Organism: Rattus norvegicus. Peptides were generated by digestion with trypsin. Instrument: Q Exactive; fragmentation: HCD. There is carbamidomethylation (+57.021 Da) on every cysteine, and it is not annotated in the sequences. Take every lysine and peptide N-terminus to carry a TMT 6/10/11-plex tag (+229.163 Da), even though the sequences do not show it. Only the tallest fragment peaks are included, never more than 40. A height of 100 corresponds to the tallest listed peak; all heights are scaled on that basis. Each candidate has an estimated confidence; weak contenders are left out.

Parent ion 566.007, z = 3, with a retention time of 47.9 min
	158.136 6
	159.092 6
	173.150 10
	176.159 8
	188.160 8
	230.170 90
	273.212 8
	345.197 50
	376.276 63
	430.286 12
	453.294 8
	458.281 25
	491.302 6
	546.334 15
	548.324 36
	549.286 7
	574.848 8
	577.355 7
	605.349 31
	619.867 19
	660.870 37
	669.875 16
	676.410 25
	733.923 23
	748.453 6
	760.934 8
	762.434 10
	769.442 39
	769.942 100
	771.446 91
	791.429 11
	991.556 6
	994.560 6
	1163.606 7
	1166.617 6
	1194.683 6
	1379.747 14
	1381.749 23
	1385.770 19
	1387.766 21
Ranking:
  DLFWKGDK (almost certain)
Mods: only the fixed ones
Annotation: 159.092 [imm. W]; 230.170 [whole tag]; 345.197 [b(1)]; 376.276 [y(1)]; 430.286 [a(2)]; 453.294 [y(4)^2]; 458.281 [b(2)]; 491.302 [y(2)]; 546.334 [y(5)^2]; 548.324 [y(3)]; 574.848 [b(5)^2]; 577.355 [a(3)]; 605.349 [b(3)]; 619.867 [y(6)^2]; 660.870 [b(7)^2]; 676.410 [y(7)^2]; 791.429 [b(4)]